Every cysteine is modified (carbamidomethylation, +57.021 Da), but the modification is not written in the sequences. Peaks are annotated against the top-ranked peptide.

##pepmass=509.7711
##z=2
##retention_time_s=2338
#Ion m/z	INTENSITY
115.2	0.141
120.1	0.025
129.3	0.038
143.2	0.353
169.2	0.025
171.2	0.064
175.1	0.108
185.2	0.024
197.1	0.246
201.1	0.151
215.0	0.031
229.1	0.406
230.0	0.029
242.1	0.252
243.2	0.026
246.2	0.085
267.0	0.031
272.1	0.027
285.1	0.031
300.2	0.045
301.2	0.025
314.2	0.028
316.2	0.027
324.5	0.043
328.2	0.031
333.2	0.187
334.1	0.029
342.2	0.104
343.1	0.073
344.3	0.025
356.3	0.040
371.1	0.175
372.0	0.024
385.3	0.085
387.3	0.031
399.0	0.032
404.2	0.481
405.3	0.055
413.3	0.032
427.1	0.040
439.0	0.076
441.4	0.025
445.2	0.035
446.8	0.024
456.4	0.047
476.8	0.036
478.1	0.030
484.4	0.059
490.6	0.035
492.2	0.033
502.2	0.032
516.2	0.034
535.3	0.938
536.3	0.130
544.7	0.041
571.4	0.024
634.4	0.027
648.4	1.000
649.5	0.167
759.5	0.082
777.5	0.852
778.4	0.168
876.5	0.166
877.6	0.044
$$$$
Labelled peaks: y6 at 648.4; y5 at 535.3; y7 at 777.5; y4 at 404.2; y2-NH3 at 229.1; b2 at 143.2; b3 at 242.1; y3 at 333.2; b4 at 371.1; y7 M+1 at 778.4; y6 M+1 at 649.5; y8 at 876.5; a2 at 115.2; y5 M+1 at 536.3; y1 at 175.1; y2 at 246.2; y7-H2O at 759.5; b5 at 484.4; y4 M+1 at 405.3; y8 M+1 at 877.6; y4-NH3 at 387.3; b4 M+1 at 372.0
Matches:
1. AAVELMASAR, 99%
Modifications: none
Chemical formula: C42H75N13O14S
Monoisotopic mass: 1017.5277 Da
Precursor error: -0.1 ppm
Bonds covered: 8 of 9
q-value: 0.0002
From protein: Acetolactate synthase (KEC54_27820, A0AAX3WHF4)
Position in protein: 198-207
Taxon: Methylorubrum extorquens
Precursor neutral mass: 1017.528 Da
Stretches of unproven order: none

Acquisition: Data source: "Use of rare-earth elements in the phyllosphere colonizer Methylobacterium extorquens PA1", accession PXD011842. Species sampled: Methylorubrum extorquens PA1. Recorded for this sample: strain: PA1; material: bacterial cells. Protein cleavage by trypsin. Instrument: Orbitrap Fusion (fragmentation by HCD). Fragment masses are of low resolution, good to about 0.5 m/z.